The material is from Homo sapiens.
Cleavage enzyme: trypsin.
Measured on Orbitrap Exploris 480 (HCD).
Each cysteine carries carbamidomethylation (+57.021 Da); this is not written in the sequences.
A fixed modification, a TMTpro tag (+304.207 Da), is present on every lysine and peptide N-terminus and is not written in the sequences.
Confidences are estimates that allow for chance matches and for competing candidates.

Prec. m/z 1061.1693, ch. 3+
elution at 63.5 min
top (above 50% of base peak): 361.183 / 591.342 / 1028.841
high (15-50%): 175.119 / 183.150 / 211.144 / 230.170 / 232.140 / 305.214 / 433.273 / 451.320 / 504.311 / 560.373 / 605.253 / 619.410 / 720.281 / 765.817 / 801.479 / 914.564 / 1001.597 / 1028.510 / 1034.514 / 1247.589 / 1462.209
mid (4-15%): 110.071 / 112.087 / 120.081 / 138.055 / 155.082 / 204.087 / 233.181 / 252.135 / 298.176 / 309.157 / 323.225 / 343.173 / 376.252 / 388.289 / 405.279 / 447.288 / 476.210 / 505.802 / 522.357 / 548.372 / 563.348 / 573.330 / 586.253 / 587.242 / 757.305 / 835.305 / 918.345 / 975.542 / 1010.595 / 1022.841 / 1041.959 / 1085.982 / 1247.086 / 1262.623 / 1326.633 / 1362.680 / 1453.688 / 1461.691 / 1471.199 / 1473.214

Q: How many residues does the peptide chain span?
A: Its length is 25 residues.

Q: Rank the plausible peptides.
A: QASPLISPLLNDQACPRT[+79.9663]DDEDEGR
Confidence: near certain, 99%

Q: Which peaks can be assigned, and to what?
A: imm. R-NH3 = 112.087; y1+ = 175.119; int. PL-CO = 183.150; int. PL = 211.144; y2+ = 232.140; int. SPL = 298.176; cleaved tag = 305.214; y3-H2O+ = 343.173; y3+ = 361.183; a1+ = 405.279; b1+ = 433.273; y4+ = 476.210; b2+ = 504.311; a3+ = 563.348; b3-H2O+ = 573.330; y10-H3PO4++ = 586.253; y5-H2O+ = 587.242; b3+ = 591.342; y5+ = 605.253; y6+ = 720.281; y13-H3PO4++ = 765.817; b5+ = 801.479; y7+ = 835.305; b6+ = 914.564; y8-H3PO4+ = 918.345; b7+ = 1001.597; parent-H3PO4+++ = 1028.510; parent-H3PO4+++ M+1 = 1028.841; y18-H3PO4++ = 1041.959; y22-H3PO4++ = 1247.086; y22-H3PO4++ M+1 = 1247.589

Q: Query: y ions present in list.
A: y1, y2, y3, y4, y5, y6 and y7.

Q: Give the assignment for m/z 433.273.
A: m/z 433.273 represents b1+, namely the first residue (Q), charge 1+.

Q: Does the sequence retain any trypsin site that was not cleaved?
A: Total missed: 1 (after R17).